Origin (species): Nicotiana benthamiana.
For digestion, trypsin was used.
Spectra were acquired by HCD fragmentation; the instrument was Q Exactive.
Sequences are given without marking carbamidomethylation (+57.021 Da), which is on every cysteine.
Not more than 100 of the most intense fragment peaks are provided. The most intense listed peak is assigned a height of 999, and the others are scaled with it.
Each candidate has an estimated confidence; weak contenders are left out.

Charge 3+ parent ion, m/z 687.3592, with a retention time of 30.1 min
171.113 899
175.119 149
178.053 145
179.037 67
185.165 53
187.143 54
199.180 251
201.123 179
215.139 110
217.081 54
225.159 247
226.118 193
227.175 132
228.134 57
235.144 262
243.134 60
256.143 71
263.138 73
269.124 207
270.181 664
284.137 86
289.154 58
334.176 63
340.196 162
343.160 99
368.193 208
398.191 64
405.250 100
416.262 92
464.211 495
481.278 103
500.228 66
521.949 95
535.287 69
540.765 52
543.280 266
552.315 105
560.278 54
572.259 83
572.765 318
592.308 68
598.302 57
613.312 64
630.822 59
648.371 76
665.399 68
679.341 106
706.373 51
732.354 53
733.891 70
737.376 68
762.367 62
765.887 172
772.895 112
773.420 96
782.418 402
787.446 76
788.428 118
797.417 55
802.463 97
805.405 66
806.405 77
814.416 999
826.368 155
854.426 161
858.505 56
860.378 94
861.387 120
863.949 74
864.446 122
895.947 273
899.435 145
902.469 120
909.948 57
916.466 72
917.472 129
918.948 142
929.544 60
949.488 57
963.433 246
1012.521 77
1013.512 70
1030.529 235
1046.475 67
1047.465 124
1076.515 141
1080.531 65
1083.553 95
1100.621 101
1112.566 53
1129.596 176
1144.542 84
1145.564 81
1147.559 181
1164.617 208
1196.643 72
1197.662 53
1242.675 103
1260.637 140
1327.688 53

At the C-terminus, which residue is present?
Tyrosine, i.e. Y.

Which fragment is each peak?
464.211 y4; 592.308 y5; 679.341 y6; 826.368 y7; 963.433 y8; 1076.515 y9; 1147.559 y10; 1260.637 y11; 630.822 y11++; 737.376 y13++; 765.887 y14++; 814.416 y15++; 895.947 y16++; 171.113 b2; 270.181 b3; 899.435 y8-CH4SO; 1012.521 y9-CH4SO; 1083.553 y10-CH4SO; 1196.643 y11-CH4SO; 733.891 y14-CH4SO++; 805.405 y15-H2O++; 863.949 y16-CH4SO++; 782.418 b8-H2O; 1030.529 precursor++; 269.124 internal PGN; 334.176 internal AVY; 368.193 internal PGNV; 481.278 internal PGNVL; 500.228 internal HM[Oxidation]SK; 552.315 internal PGNVLA; 864.446 y16-CH4SO++ isotope

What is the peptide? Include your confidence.
VAVYPGNVLALHM[Oxidation]SKPQGY
ID confidence: very high, 98%
Other possibilities: n/a

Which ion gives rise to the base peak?
At m/z 814.416 the ion is y15++, which denotes the last 15 residues (PGNVLALHMSKPQGY), charge 2+.